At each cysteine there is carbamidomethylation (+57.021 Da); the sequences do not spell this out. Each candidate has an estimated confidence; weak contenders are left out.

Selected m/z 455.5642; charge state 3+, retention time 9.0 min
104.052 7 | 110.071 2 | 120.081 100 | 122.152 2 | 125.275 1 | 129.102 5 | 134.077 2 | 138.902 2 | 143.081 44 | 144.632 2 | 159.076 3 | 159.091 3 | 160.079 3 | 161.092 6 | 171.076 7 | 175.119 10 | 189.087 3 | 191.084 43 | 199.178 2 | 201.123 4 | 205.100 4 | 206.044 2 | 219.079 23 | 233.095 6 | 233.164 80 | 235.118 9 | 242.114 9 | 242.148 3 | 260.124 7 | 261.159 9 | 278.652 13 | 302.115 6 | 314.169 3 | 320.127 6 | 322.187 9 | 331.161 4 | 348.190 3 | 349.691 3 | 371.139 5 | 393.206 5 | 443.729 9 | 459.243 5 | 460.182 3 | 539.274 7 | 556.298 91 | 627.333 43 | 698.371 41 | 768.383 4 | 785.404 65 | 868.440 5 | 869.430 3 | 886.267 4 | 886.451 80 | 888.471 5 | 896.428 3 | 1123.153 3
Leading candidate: FISMTSAAPHFR
Assignment confidence: 99%
Mods: none
Calculated monoisotopic mass: 1363.6707 Da
Precursor mass error: +0.1 ppm
Backbone bonds with an ion: 10 of 11
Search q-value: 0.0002
Residues the ladder does not order: F1-I2
Matched peaks: y1 175.119, y2 322.187, y3 459.243, y4 556.298, y4 2+ 278.652, y5 627.333, y5 2+ 314.169, y6 698.371, y6 2+ 349.691, y7 785.404, y7 2+ 393.206, y8 886.451, y8 2+ 443.729, b2 261.159, b3 348.190, y4-NH3 539.274, y7-NH3 768.383, y8-H2O 868.440, y8-NH3 869.430, a2 233.164, AA internal 143.081, SA internal 159.076, TS-CO internal 161.092, TS-H2O internal 171.076, TS internal 189.087, SM-CO internal 191.084, IS internal 201.123, MT-CO internal 205.100, SM internal 219.079, MT internal 233.095, PH internal 235.118, TSA-H2O internal 242.114, TSA internal 260.124, SMT-H2O internal 302.115, SMT internal 320.127, TSAA internal 331.161, immonium M 104.052, immonium H 110.071, immonium F 120.081

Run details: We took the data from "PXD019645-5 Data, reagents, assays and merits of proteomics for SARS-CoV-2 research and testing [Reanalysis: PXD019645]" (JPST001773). Proteolysis: trypsin. Which instrument? Orbitrap Fusion Lumos.